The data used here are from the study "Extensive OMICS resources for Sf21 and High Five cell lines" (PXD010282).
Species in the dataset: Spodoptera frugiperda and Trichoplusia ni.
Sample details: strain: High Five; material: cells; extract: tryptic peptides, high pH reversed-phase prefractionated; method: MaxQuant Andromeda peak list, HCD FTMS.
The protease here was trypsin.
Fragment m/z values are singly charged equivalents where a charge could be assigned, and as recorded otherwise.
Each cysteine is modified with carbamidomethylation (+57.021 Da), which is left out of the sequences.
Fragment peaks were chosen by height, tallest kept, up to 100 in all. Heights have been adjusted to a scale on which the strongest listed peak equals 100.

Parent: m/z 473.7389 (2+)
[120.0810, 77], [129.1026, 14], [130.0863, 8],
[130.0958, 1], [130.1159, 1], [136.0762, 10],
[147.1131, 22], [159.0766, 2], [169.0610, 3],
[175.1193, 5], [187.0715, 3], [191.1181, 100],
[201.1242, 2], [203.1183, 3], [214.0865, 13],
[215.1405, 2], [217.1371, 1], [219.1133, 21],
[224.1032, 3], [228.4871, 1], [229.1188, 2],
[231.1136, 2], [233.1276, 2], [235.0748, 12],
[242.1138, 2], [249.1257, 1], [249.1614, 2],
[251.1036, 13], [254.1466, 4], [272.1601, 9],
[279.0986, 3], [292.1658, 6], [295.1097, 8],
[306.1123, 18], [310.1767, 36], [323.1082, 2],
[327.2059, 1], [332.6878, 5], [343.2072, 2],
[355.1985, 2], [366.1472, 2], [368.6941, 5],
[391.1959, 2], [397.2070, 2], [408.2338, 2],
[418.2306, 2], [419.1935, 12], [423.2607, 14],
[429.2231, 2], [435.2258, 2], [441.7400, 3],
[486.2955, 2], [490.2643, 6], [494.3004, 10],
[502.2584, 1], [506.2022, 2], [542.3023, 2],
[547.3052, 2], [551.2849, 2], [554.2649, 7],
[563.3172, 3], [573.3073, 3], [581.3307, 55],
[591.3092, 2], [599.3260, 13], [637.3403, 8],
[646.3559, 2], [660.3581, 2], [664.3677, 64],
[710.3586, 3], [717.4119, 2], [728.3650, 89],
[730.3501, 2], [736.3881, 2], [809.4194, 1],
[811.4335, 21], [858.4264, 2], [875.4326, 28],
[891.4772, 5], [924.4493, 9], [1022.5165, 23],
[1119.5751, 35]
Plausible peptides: {"AFM[+15.9949]SALYK": "secure, 99%"}
PTMs: oxidation on M3
Molecular formula: C44H67N9O12S
Theoretical neutral mass: 945.4630 Da
Precursor mass error: +0.3 ppm
Backbone bonds with an ion: 7 of 7
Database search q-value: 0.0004
Protein: NADH dehydrogenase [ubiquinone] 1 beta subcomplex subunit 10 (LOC113491990, A0A7E5V9S9)
Protein positions: 16-23
Precursor neutral mass: 945.463 Da
Residues whose order the peaks leave open: none
Peaks accounted for: imm(F) = 120.08, y1-H2O = 129.10, y1-NH3 = 130.09, imm(Y) = 136.08, y1 = 147.11, SA internal = 159.08, a2 = 191.12, b2 = 219.11, M[+15.9949]S internal = 235.07, SAL internal = 272.16, y2-H2O = 292.17, FM[+15.9949] internal = 295.11, M[+15.9949]SA internal = 306.11, y2 = 310.18, b3 = 366.15, M[+15.9949]SAL internal = 419.19, y3 = 423.26, SALY internal = 435.23, p-CH4SO^2 = 441.74, y4 = 494.30, b5-H2O = 506.20, y5-H2O = 563.32, b6-CH4SO = 573.31, y5 = 581.33, y6-CH4SO = 664.37, y6-H2O = 710.36, y6 = 728.37, y7-CH4SO = 811.43, y7 = 875.43